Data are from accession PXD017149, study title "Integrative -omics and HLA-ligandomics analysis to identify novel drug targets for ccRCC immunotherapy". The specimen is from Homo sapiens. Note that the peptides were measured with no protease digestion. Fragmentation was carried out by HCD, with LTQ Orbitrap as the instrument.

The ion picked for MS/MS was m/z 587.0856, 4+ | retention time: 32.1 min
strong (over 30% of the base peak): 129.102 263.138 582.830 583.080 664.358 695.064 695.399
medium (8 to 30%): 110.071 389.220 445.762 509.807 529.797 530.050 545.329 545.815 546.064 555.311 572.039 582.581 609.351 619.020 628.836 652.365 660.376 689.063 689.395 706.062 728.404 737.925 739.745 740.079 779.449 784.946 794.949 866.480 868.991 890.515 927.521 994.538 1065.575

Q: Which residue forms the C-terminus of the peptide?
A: Phenylalanine [F].

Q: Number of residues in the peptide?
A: Residue count: 22.

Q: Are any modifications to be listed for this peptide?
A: No modification to report.

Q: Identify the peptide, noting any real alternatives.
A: KTHKNPALKAQSGPVRSGPKPF (0.99)

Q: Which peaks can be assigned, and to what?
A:
263.138  y2
695.399  b20+++ isotope
695.064  b20+++
582.830  precursor-NH3++++
664.358  y13++
583.080  precursor-NH3++++ isotope
728.404  y14++
706.062  y20+++
784.946  y15++
740.079  y21+++ isotope
582.581  precursor-H2O++++
445.762  b8++
389.220  b7++
529.797  y20++++
530.050  y20++++ isotope
868.991  y17++
890.515  b8
660.376  y19+++
509.807  b9++
739.745  y21+++
545.329  b10++
779.449  b15++
628.836  y12++
652.365  b19+++
110.071  imm H